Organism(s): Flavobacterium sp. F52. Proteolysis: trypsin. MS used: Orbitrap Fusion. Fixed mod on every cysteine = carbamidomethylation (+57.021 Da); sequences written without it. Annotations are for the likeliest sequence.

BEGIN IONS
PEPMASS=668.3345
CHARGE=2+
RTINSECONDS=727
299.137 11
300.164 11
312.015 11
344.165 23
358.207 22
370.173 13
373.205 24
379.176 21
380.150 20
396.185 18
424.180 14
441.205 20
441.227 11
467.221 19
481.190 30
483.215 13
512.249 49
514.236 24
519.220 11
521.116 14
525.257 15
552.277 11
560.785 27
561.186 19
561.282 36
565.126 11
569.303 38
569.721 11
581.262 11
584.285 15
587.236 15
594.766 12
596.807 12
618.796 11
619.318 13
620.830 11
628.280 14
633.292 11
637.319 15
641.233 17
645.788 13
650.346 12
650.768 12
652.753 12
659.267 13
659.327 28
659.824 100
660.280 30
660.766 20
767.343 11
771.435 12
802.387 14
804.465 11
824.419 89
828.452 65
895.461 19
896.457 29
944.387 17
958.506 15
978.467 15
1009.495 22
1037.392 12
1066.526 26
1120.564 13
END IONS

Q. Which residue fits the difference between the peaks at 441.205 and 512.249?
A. Peak-to-peak difference 71.044; matches alanine (A), residue mass 71.037.

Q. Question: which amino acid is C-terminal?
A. Lysine, K.

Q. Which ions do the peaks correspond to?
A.
m/z 358.207: y3
m/z 569.303: y5
m/z 824.419: y8
m/z 895.461: y9
m/z 1009.495: y10
m/z 1066.526: y11
m/z 584.285: y12²⁺
m/z 441.205: b5
m/z 512.249: b6
m/z 978.467: b11
m/z 552.277: y5-NH3
m/z 525.257: y11-NH3²⁺
m/z 424.180: b5-NH3
m/z 659.327: precursor-H2O²⁺
m/z 659.824: precursor-NH3²⁺
m/z 370.173: int GTPN
m/z 467.221: int PGTPN

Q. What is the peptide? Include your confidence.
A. PATGNAPGTPNPNK (prob. 99%)

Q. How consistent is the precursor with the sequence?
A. m/z calculated: 668.3362. Resulting error: -2.6 ppm.